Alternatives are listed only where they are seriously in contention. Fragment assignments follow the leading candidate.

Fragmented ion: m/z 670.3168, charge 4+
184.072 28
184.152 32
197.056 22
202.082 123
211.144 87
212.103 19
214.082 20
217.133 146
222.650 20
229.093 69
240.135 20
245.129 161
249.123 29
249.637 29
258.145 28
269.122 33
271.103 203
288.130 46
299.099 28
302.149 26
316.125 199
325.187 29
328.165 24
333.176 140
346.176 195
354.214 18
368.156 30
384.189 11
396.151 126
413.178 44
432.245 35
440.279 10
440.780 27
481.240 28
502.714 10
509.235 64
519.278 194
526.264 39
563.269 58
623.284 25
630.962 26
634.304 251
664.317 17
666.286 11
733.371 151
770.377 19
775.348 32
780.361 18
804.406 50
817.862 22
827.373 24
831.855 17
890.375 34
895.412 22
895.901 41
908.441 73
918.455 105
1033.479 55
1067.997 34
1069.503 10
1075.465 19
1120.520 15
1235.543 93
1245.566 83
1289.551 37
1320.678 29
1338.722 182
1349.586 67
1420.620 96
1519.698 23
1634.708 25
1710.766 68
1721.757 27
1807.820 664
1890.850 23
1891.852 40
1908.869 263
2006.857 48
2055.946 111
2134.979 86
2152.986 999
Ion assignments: 333.176 y3, 432.245 y4, 519.278 y5, 634.304 y6, 733.371 y7, 804.406 y8, 918.455 y9, 1033.479 y10, 1245.566 y12, 623.284 y12++, 827.373 y15++, 1710.766 y16, 1807.820 y17, 1908.869 y18, 2055.946 y19, 2152.986 y20, 202.082 b3, 316.125 b4, 413.178 b5, 526.264 b6, 770.377 b8, 258.145 y2-H2O, 895.412 y17-H2O++, 895.901 y17-NH3++, 1890.850 y18-H2O, 1891.852 y18-NH3, 2134.979 y20-H2O, 1067.997 y20-H2O++, 184.072 b3-H2O, 299.099 b4-NH3, 396.151 b5-NH3, 509.235 b6-NH3, 288.130 a4, 211.144 internal PI, 212.103 internal NP, 217.133 internal PF-CO, 229.093 internal GGN, 245.129 internal PF, 249.123 internal FT, 269.122 internal GNP, 325.187 internal NPI, 328.165 internal PFT-H2O, 346.176 internal PFT, 563.269 internal PGHRD
Best match: SGGNPIPFTPGHRDPDDNAVDSVGEK - 99%
Mods: none
Calculated monoisotopic mass: 2677.2368 Da
Explained intensity: 78%
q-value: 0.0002
Organism: Verticillium dahliae
Precursor neutral mass: 2677.238 Da

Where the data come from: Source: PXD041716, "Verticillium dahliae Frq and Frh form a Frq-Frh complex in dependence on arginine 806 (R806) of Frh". organism=Verticillium dahliae JR2. Experimental condition: strain: JR2; material: mycelium; medium: simulated xylem medium; time: 2 days; extract: GFP pull-down eluate. Digestion enzyme: trypsin. Note that the instrument was Q Exactive HF. Where isotope peaks gave a fragment's charge, it was converted to its singly charged m/z.